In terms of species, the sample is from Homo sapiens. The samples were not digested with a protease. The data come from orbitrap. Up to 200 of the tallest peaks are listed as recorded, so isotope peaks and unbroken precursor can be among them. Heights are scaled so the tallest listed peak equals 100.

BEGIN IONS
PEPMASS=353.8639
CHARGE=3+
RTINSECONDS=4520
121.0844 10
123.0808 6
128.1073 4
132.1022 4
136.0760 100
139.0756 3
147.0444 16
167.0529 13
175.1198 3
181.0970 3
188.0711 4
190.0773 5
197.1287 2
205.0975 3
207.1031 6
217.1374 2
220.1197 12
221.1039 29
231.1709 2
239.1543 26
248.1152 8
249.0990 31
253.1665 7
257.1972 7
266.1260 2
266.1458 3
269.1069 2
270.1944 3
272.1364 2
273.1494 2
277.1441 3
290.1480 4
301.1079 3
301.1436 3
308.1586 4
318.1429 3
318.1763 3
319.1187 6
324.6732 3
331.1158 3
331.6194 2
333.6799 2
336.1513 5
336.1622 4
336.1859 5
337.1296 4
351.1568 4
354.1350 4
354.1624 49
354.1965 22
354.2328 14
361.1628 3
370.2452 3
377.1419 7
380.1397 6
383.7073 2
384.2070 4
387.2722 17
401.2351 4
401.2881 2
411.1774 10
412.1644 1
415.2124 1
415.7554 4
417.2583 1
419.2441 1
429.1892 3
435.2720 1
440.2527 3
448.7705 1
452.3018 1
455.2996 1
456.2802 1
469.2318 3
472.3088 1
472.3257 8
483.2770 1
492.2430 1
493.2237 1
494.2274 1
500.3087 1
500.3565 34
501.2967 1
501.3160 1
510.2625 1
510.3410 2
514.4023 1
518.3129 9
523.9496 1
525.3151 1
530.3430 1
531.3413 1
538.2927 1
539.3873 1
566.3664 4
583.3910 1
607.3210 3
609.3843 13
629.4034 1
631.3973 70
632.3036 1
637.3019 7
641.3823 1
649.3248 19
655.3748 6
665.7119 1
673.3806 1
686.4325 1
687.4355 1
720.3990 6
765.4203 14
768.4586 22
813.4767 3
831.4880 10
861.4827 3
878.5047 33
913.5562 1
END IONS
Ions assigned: 132.1022 -> y1 +I | 231.1709 -> y2 +V | 387.2722 -> y3 +R | 500.3565 -> y4 +L | 631.3973 -> y5 +M | 768.4586 -> y6 +H | 429.1892 -> b3 +YQH | 415.2124 -> b6(2+) +MLR | 370.2452 -> y3-NH3 | 440.2527 -> y7-NH3(2+) | 411.1774 -> b3-H2O | 412.1644 -> b3-NH3 | 401.2351 -> int. MLR | 538.2927 -> int. HMLR | 136.0760 -> immonium Y
Leading candidate: YQHMLRVI (confidence 0.99)
Modifications: none
Elemental formula: C48H78N14O11S
Cleavages seen: 6 of 7
Precursor neutral mass: 1058.570 Da
Order not fixed by the main ion series: Y1-Q2